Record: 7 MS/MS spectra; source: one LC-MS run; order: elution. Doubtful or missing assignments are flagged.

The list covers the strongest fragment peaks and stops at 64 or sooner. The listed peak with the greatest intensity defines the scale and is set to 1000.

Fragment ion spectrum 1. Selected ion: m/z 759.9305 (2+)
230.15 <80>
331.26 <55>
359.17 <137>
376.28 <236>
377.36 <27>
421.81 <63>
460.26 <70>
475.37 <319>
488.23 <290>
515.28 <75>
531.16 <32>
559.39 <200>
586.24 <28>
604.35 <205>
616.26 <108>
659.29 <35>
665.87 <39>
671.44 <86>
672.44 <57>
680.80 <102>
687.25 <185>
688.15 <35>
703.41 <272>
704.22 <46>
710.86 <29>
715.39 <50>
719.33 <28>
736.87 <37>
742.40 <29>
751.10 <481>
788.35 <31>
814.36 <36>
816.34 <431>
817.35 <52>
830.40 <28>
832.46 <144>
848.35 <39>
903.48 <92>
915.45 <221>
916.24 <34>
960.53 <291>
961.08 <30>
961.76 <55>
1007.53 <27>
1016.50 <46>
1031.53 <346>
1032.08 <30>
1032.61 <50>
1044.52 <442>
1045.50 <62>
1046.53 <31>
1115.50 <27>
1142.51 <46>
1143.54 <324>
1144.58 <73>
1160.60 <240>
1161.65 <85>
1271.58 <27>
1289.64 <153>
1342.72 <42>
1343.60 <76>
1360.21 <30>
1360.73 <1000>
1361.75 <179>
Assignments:
| m/z | ion |
|---|---|
| 331.26 | a1 |
| 359.17 | b1 |
| 376.28 | y1 |
| 377.36 | y1 iso1 |
| 460.26 | a2 |
| 475.37 | y2 |
| 488.23 | b2 |
| 559.39 | b3 |
| 604.35 | y3 |
| 616.26 | b4 |
| 659.29 | a5 |
| 687.25 | b5 |
| 688.15 | b5 iso1 |
| 703.41 | y4 |
| 704.22 | y4 iso1 |
| 751.10 | prec-H2O²⁺ |
| 788.35 | a6 |
| 814.36 | y5-H2O |
| 816.34 | b6 |
| 817.35 | b6 iso1 |
| 832.46 | y5 |
| 903.48 | y6 |
| 915.45 | b7 |
| 960.53 | y7 |
| 1016.50 | a8 |
| 1031.53 | y8 |
| 1044.52 | b8 |
| 1045.50 | b8 iso1 |
| 1115.50 | a9 |
| 1142.51 | y9-H2O |
| 1143.54 | b9 |
| 1144.58 | b9 iso1 |
| 1160.60 | y9 |
| 1161.65 | y9 iso1 |
Peptide matches:
  [TMT6plex]-EEAGAEVEVK[TMT6plex] (almost certain)

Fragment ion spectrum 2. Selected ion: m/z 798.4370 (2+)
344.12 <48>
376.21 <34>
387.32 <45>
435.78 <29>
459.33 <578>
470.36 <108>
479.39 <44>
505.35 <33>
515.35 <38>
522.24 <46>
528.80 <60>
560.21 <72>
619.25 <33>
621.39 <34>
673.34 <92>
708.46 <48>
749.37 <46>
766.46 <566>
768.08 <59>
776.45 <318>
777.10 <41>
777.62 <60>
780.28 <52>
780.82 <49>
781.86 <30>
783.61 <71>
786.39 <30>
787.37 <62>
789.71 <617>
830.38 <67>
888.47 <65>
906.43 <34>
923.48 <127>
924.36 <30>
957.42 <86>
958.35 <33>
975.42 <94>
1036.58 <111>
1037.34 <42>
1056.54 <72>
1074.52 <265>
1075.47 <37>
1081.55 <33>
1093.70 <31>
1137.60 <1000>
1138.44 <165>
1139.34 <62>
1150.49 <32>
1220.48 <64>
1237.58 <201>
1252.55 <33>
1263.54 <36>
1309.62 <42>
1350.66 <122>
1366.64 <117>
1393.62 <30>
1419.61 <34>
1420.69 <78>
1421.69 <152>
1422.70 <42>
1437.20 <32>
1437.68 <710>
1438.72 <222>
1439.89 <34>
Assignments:
| m/z | ion |
|---|---|
| 344.12 | b2 |
| 459.33 | b3 |
| 522.24 | y4 |
| 560.21 | b4 |
| 621.39 | y5 |
| 673.34 | b5 |
| 708.46 | y6 |
| 787.37 | b6 |
| 789.71 | prec-H2O²⁺ |
| 888.47 | b7 |
| 906.43 | y8-NH3 |
| 923.48 | y8 |
| 924.36 | y8 iso1 |
| 957.42 | b8-H2O |
| 975.42 | b8 |
| 1036.58 | y9 |
| 1056.54 | b9-H2O |
| 1074.52 | b9 |
| 1075.47 | b9 iso1 |
| 1137.60 | y10 |
| 1138.44 | y10 iso1 |
| 1220.48 | b10-NH3 |
| 1237.58 | b10 |
| 1252.55 | y11 |
| 1309.62 | y12 |
| 1350.66 | b11 |
| 1421.69 | b12 |
| 1422.70 | b12 iso1 |
Peptide matches:
  [TMT6plex]-GGDTLNTSVYIAR (almost certain)

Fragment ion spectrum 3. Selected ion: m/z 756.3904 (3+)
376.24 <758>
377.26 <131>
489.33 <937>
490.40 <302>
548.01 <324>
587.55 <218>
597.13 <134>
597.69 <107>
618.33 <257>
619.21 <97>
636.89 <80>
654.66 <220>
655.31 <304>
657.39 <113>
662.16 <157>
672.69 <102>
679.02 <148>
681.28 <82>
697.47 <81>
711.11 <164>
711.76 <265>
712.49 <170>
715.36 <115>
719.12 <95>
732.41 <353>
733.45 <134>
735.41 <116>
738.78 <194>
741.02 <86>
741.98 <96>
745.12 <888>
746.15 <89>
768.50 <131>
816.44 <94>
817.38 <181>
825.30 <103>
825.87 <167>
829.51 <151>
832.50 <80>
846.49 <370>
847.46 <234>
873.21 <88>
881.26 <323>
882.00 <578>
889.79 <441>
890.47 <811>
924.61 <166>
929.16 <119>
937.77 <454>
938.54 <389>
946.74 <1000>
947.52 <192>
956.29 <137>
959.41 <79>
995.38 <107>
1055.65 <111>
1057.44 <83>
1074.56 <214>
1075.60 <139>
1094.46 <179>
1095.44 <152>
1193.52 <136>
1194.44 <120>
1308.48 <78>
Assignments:
| m/z | ion |
|---|---|
| 376.24 | y1 |
| 377.26 | y1 iso1 |
| 489.33 | y2 |
| 490.40 | y2 iso1 |
| 548.01 | b11²⁺ |
| 587.55 | y8²⁺ |
| 597.13 | b12²⁺ |
| 618.33 | y3 |
| 619.21 | y3 iso1 |
| 636.89 | y9²⁺ |
| 654.66 | b13²⁺ |
| 672.69 | y10²⁺ |
| 681.28 | b6 |
| 711.76 | b14²⁺ |
| 715.36 | y4-NH3 |
| 732.41 | y4 |
| 733.45 | y4 iso1 |
| 768.50 | b15²⁺ |
| 816.44 | b16-H2O²⁺ |
| 825.87 | b16²⁺ |
| 846.49 | y5 |
| 847.46 | y5 iso1 |
| 889.79 | b17²⁺ |
| 946.74 | b18²⁺ |
| 959.41 | y6 |
| 995.38 | b10 |
| 1074.56 | y7 |
| 1075.60 | y7 iso1 |
| 1094.46 | b11 |
| 1095.44 | b11 iso1 |
| 1193.52 | b12 |
| 1194.44 | b12 iso1 |
| 1308.48 | b13 |
Peptide matches:
  SEQHAQGADAVVDLNNELK[TMT6plex] (almost certain)

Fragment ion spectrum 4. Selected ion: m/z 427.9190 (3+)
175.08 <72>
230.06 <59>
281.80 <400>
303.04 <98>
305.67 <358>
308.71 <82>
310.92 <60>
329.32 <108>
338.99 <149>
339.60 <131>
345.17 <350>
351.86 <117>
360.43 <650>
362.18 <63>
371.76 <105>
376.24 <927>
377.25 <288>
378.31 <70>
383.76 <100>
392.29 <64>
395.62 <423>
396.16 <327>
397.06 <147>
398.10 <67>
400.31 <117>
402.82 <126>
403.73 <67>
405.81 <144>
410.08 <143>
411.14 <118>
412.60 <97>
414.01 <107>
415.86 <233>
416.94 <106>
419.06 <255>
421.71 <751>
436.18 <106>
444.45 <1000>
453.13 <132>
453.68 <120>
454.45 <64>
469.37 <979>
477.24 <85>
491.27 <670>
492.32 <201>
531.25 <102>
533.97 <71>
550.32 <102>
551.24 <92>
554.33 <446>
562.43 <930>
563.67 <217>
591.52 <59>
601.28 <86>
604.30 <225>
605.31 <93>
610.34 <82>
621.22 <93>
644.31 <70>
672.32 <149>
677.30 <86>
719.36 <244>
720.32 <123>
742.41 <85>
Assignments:
| m/z | ion |
|---|---|
| 281.80 | y3²⁺ |
| 351.86 | b4-H2O²⁺ |
| 376.24 | y1 |
| 395.62 | y5²⁺ |
| 453.68 | b6²⁺ or y6²⁺ |
| 491.27 | y2 |
| 562.43 | y3 |
| 677.30 | y4 |
Peptide matches:
  [TMT6plex]-FN[Deamidated]IDADK[TMT6plex] (more likely than not)
  [TMT6plex]-FNIDADK[TMT6plex] isolated at M+1 (less likely)

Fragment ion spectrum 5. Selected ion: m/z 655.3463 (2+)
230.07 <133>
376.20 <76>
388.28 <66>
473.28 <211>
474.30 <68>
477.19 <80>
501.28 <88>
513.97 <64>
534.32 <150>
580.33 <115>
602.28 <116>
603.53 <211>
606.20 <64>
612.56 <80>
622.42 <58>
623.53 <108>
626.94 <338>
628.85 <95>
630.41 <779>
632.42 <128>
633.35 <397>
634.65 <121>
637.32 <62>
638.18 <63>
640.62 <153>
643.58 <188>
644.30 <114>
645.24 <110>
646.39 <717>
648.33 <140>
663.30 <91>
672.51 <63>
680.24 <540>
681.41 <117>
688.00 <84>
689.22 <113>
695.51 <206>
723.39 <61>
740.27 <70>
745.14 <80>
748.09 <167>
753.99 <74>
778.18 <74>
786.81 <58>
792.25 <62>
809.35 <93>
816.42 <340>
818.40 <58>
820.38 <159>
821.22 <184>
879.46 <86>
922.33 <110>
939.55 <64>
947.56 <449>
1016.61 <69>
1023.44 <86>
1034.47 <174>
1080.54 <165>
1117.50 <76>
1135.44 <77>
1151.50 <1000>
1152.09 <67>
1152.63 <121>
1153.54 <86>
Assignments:
| m/z | ion |
|---|---|
| 388.28 | b2 |
| 473.28 | a3 |
| 477.19 | y4-NH3 |
| 501.28 | b3 |
| 630.41 | b4 |
| 646.39 | prec-H2O²⁺ |
| 663.30 | y5-NH3 |
| 680.24 | y5 |
| 681.41 | y5 iso1 |
| 792.25 | y6-NH3 |
| 809.35 | y6 |
| 816.42 | b5 |
| 922.33 | y7 |
| 947.56 | b6 |
| 1016.61 | b7-H2O |
| 1023.44 | y8 |
| 1034.47 | b7 |
| 1117.50 | b8-H2O |
| 1135.44 | b8 |
Peptide matches:
  [TMT6plex]-GTIEWMSTR (almost certain)

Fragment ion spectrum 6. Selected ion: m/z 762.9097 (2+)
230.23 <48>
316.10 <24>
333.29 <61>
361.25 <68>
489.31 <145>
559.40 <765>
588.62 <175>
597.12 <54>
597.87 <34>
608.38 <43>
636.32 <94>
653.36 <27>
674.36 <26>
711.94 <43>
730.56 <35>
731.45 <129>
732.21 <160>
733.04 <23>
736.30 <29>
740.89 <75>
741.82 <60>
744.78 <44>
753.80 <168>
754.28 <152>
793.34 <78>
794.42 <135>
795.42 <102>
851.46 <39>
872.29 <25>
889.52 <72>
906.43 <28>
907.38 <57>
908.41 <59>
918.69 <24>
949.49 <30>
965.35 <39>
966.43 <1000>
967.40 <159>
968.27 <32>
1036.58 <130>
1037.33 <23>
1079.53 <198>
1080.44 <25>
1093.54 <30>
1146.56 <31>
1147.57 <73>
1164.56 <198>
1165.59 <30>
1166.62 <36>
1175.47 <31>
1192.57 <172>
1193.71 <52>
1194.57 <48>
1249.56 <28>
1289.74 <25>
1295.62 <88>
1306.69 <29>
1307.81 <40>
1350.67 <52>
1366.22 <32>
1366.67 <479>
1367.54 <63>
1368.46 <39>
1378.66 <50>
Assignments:
| m/z | ion |
|---|---|
| 316.10 | y3-NH3 |
| 361.25 | b1 |
| 489.31 | b2 |
| 559.40 | y5 |
| 608.38 | a3 |
| 636.32 | b3 |
| 674.36 | y6 |
| 753.80 | prec-H2O²⁺ |
| 851.46 | b5 |
| 889.52 | y8 |
| 949.49 | b6-NH3 |
| 966.43 | b6 |
| 967.40 | b6 iso1 |
| 1036.58 | y9 |
| 1079.53 | b7 |
| 1080.44 | b7 iso1 |
| 1146.56 | y10-H2O |
| 1147.57 | y10-NH3 |
| 1164.56 | y10 |
| 1165.59 | y10 iso1 |
| 1192.57 | b8 |
| 1193.71 | b8 iso1 |
| 1249.56 | b9 |
| 1350.67 | b10 |
Peptide matches:
  [TMT6plex]-MQFQSDILGTR (almost certain)

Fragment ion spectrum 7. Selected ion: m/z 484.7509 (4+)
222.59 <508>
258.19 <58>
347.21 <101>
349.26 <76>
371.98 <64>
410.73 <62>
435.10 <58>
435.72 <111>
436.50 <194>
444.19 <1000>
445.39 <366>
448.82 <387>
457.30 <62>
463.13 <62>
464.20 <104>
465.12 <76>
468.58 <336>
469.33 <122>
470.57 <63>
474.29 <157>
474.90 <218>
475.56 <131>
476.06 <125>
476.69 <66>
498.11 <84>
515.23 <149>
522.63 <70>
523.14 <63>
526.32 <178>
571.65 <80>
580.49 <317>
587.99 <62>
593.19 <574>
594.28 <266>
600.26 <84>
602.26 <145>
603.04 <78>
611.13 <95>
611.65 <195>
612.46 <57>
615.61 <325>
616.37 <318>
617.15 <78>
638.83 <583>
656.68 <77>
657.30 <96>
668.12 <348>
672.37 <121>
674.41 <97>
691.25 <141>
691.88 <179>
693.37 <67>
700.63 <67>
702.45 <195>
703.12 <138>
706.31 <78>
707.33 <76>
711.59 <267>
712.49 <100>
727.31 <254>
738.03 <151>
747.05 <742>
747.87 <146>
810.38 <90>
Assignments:
| m/z | ion |
|---|---|
| 222.59 | y4²⁺ |
| 258.19 | y5²⁺ |
| 347.21 | y3 |
| 444.19 | y4 |
| 448.82 | y13³⁺ |
| 464.20 | b2 |
| 498.11 | y5-NH3 |
| 515.23 | y5 |
| 526.32 | b7²⁺ |
| 580.49 | y11²⁺ |
| 593.19 | b3 |
| 594.28 | b3 iso1 |
| 602.26 | y6 |
| 611.65 | b9²⁺ |
| 615.61 | y12²⁺ |
| 668.12 | b10²⁺ |
| 672.37 | y13²⁺ |
| 702.45 | b11-H2O²⁺ |
| 706.31 | b4 |
| 711.59 | b11²⁺ |
| 738.03 | b12-H2O²⁺ |
| 747.05 | b12²⁺ |
Peptide matches:
  [TMT6plex]-YAEIADHLGLSAPGDR plus a sodium ion in place of a proton (+21.982 Da), site not determined (highly likely)

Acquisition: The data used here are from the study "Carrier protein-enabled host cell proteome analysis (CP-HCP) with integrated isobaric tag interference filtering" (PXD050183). Organism(s): Escherichia coli. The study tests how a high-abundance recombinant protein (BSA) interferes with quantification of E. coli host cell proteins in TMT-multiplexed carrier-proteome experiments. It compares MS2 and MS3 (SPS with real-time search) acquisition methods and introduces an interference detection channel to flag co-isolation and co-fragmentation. Recorded for this sample: strain: DH5-alpha; material: cell lysate digest; medium: LB broth. The protein sample was treated with trypsin for digestion. Fragment spectra were generated by CID and measured on Orbitrap Fusion. Fragment m/z values are accurate only to about 0.5.